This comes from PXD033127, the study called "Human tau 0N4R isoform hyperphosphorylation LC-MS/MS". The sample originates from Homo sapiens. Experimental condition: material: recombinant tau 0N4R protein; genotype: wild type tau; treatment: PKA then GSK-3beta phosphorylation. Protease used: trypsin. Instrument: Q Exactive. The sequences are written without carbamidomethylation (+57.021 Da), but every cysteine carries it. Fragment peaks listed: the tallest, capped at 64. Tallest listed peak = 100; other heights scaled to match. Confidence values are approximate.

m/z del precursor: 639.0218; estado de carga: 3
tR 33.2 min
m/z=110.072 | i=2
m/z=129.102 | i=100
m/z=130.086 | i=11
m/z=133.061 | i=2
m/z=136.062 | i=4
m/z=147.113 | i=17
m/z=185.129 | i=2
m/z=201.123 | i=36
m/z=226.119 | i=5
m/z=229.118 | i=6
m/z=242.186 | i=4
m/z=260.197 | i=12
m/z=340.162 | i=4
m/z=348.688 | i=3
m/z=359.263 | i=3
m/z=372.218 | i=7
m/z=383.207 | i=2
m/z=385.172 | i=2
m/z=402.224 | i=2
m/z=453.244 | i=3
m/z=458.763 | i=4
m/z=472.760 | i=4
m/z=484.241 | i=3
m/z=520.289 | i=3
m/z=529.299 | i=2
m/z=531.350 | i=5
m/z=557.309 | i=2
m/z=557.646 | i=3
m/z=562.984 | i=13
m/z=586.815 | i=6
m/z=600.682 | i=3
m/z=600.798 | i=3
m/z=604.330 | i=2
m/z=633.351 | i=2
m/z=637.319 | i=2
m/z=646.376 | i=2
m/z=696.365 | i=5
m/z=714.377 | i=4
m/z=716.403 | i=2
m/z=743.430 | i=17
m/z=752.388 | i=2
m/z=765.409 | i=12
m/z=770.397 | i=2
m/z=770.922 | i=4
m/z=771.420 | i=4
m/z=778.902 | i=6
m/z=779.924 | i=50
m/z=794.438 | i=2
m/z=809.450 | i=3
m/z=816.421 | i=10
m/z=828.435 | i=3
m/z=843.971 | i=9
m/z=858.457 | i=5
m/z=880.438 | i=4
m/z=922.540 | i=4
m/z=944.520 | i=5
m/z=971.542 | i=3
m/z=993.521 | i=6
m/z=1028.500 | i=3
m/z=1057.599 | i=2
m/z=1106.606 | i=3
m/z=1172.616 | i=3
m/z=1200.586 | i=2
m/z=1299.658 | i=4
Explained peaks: -
Best match: no confident match
Precursor neutral mass: 1914.044 Da